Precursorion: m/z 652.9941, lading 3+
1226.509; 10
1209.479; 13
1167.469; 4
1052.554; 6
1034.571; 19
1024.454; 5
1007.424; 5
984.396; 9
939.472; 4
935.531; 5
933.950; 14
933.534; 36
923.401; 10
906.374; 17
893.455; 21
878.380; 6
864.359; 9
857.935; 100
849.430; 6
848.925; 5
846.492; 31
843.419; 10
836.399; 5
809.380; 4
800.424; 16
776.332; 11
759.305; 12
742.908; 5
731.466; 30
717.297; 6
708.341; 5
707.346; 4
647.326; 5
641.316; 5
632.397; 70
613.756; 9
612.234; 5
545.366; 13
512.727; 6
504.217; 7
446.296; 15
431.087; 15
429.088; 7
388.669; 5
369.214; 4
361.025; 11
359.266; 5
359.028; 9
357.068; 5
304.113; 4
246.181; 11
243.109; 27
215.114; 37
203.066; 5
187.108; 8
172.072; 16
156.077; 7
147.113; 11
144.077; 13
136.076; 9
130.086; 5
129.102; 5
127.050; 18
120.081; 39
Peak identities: 857.935 (y15^2), 632.397 (y6), 120.081 (F immonium), 215.114 (a2), 846.492 (y8), 731.466 (y7), 243.109 (b2), 893.455 (y16^2), 1034.571 (y10), 906.374 (b7-17), 172.072 (b1), 800.424 (y14^2), 446.296 (y4), 545.366 (y5), 144.077 (a1), 1209.479 (b10-17), 759.305 (b6-17), 246.181 (y2), 776.332 (b6), 147.113 (y1), 923.401 (b7), 1226.509 (b10), 613.756 (b10^2), 187.108 (int VS), 504.217 (b8-17^2), 849.430 (y15-18^2 iso1), 512.727 (b8^2), 388.669 (b6^2), 130.086 (y1-17), 1024.454 (b8), 203.066 (int SD), 1007.424 (b8-17), 359.266 (y3), 742.908 (y13^2), 848.925 (y15-18^2), 612.234 (b5-17), 129.102 (y1-18), 304.113 (int TSD)
Assignment: [Carbamidomethyl]-NADDRFFTSDVSVSLVK
Confidence: 80%
Precursor neutral mass: 1955.960 Da

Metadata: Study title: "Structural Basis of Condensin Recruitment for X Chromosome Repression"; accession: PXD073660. Organism of origin: Caenorhabditis elegans. Sample details: treatment: BS3 cross-linking; dose: 0.5 mM BS3; extract: in-gel trypsin digest of cross-linked bands. The protein sample was treated with trypsin for digestion. Note that the instrument was Orbitrap Ascend.